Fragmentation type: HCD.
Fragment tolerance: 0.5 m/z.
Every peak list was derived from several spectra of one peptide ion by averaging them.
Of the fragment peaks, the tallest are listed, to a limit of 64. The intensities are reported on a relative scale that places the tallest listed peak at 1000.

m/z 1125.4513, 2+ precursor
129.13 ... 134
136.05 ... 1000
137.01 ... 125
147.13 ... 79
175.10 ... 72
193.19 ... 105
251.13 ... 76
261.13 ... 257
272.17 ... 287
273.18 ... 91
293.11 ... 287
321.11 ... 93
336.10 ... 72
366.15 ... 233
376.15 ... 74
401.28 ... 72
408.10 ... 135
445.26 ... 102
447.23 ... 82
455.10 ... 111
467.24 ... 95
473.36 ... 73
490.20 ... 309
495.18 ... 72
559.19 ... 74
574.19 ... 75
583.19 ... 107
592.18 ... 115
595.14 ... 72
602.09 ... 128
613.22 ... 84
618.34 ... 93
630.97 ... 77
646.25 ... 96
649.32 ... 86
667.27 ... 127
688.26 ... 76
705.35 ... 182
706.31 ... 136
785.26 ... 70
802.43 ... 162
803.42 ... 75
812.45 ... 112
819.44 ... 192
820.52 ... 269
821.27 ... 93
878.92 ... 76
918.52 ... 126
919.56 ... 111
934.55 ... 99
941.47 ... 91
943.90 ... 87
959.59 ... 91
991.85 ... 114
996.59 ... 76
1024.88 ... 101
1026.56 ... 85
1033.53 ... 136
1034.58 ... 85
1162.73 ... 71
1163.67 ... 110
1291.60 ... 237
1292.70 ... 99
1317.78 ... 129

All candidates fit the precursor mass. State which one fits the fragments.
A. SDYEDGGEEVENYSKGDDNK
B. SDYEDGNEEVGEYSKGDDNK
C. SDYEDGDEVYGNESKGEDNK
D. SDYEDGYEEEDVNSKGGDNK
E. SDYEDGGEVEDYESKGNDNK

Select D (SDYEDGYEEEDVNSKGGDNK). Series b and y, matched ions: 8 for A, 8 for B, 8 for C, 18 for D and 10 for E.

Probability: 99%
Peak labels: 129.13 is y1-H2O; 136.05 is Imm-Y; 147.13 is y1; 175.10 is a2; 261.13 is y2; 366.15 is b3; 376.15 is y3; 467.24 is a4; 473.36 is y5-NH3; 490.20 is y5; 495.18 is b4; 592.18 is b5-H2O; 618.34 is y6; 646.25 is y12++; 649.32 is b6-H2O; 667.27 is b6; 688.26 is y7-NH3; 705.35 is y7; 802.43 is y8-NH3; 803.42 is y8-NH3 iso1; 819.44 is y8; 918.52 is y9; 941.47 is b8-H2O; 1033.53 is y10; 1034.58 is y10 iso1; 1162.73 is y11; 1291.60 is y12; 1292.70 is y12 iso1